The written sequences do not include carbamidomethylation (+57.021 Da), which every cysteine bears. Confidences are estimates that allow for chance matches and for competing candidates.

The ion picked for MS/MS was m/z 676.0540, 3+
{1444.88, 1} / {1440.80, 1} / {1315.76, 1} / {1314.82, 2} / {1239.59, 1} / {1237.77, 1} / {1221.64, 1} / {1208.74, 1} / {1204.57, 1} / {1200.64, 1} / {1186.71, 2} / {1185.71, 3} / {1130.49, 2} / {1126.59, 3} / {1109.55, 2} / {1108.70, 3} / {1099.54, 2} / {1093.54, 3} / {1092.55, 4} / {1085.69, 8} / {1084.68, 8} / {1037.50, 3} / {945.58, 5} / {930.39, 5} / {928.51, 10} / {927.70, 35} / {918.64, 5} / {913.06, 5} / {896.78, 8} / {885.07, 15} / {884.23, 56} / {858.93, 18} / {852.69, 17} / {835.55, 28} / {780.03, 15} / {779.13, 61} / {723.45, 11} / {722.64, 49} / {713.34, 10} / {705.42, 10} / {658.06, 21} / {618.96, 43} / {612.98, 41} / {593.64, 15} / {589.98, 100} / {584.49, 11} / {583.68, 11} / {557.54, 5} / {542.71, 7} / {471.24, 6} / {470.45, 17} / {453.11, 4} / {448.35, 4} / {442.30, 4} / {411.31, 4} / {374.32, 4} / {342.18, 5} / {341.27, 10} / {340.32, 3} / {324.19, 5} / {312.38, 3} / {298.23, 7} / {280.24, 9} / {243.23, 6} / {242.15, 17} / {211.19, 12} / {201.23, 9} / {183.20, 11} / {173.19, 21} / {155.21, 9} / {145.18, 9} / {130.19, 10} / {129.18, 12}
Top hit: ATSPLIEETPIGSIKDKVK - 99%
Modifications: none
Calculated monoisotopic mass: 2025.1358 Da
Explained intensity: 67%
Backbone bonds with an ion: 10 of 18
Protein's organism: Mus musculus
Observed mass: 2025.140 Da
Order taken from the database: A1-T2, P10-I14, K15-D16, K17-K19
Annotated peaks:
m/z 129.18: y1-H2O
m/z 145.18: a2
m/z 155.21: b2-H2O
m/z 173.19: b2
m/z 242.15: b3-H2O
m/z 374.32: y3
m/z 470.45: b5
m/z 557.54: y15+++
m/z 583.68: b6
m/z 589.98: y16+++
m/z 593.64: y11++
m/z 612.98: y17-H2O+++
m/z 618.96: y17+++
m/z 658.06: y12++
m/z 705.42: b14++
m/z 722.64: y13++
m/z 779.13: y14++
m/z 835.55: y15++
m/z 884.23: y16++
m/z 918.64: y17-H2O++
m/z 927.70: y17++
m/z 1084.68: y10
m/z 1185.71: y11
m/z 1186.71: y11 iso1
m/z 1314.82: y12
m/z 1315.76: y12 iso1

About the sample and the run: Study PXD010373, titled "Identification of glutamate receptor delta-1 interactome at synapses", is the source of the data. This one is from Mus musculus. The sample: strain: Swiss; material: brain synaptic membrane fraction; time: postnatal day 15; extract: immunoprecipitation, on-bead tryptic digest. Protein cleavage by trypsin. The measurements used Orbitrap Fusion Lumos as the mass spectrometer and HCD for fragmentation. Fragments were measured at unit resolution, so match them within 0.5 m/z.